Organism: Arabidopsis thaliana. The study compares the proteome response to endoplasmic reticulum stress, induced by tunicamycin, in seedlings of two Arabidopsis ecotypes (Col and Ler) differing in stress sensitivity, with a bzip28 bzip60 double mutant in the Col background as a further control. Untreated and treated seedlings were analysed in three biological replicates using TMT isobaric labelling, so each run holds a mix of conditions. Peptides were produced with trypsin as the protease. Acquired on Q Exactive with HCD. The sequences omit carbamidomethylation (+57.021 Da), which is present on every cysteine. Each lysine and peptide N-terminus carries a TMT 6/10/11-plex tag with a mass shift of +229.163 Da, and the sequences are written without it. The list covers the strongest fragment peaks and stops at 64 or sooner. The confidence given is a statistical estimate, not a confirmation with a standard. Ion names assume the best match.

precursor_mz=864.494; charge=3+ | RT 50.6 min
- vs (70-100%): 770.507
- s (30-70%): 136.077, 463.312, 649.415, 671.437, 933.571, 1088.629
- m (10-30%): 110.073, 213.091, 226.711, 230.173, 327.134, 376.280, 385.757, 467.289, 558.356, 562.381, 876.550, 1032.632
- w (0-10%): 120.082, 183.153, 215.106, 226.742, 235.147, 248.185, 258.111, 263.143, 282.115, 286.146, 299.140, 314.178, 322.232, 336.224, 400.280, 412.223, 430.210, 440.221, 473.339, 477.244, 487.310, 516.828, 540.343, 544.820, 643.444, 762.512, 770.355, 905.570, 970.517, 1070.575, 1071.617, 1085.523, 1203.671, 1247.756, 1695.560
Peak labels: [(136.077, "imm Y"), (213.091, "DP internal"), (215.106, "VD internal"), (230.173, "whole tag"), (235.147, "VY-CO internal"), (258.111, "DAA internal"), (263.143, "VY internal"), (286.146, "VDA internal"), (314.178, "VVD internal"), (327.134, "PDN internal"), (376.280, "y_1"), (400.280, "b_2"), (440.221, "PDNL internal"), (463.312, "y_2"), (477.244, "YVVD internal"), (487.310, "b_3"), (540.343, "b_4-H2O"), (544.820, "y_8++"), (558.356, "b_4"), (562.381, "y_3"), (643.444, "a_5"), (649.415, "y_4"), (671.437, "b_5"), (762.512, "y_5"), (770.507, "b_6"), (876.550, "y_6"), (905.570, "a_7"), (933.571, "b_7"), (1032.632, "b_8"), (1071.617, "y_8-NH3"), (1088.629, "y_8"), (1203.671, "y_9")]
Peptide call: AVSAIVYVVDAADPDNLSVSK [confident, 99%]
Formula: C110[13C]8H193N25[15N]2O37
Matched intensity: 80%
Order taken from the database: A1-V2, V9-A12, P14-D15